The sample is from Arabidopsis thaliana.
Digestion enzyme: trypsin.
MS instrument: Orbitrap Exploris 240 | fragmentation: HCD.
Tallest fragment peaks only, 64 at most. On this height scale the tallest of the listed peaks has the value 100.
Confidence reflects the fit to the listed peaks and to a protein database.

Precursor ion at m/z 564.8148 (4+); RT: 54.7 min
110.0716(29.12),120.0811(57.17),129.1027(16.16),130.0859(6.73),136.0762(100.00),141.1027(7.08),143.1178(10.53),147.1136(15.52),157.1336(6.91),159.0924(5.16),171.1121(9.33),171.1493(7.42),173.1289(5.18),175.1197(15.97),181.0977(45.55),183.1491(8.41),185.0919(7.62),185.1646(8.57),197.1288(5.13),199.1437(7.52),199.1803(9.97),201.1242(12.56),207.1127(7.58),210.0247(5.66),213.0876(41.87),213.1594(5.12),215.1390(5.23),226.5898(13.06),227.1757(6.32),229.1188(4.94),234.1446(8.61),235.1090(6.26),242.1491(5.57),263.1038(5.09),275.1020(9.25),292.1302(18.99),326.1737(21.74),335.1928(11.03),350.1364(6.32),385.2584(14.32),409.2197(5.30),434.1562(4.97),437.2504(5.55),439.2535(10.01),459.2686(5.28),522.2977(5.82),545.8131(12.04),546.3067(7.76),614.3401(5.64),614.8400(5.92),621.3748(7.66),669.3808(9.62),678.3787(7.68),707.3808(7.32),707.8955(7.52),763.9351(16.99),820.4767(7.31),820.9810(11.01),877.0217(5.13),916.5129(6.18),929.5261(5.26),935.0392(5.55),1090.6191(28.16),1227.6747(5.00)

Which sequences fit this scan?
YQPDIIISVHPLMQHVPLR [0.99]

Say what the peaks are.
Y immonium = 136.08, H immonium = 110.07, y9 = 1090.62, int. PDI = 326.17, b2 = 292.13, y13(2+) = 763.94, y1 = 175.12, y3 = 385.26, y9(2+) = 545.81, y14(2+) M+1 = 820.98, int. PDII = 439.25, b2-NH3 = 275.10, y5 = 621.37, y12(2+) = 707.38, y14(2+) = 820.48, y10(2+) M+1 = 614.84, y10(2+) = 614.34, int. ISVH = 437.25, y15(2+) = 877.02, y10 = 1227.67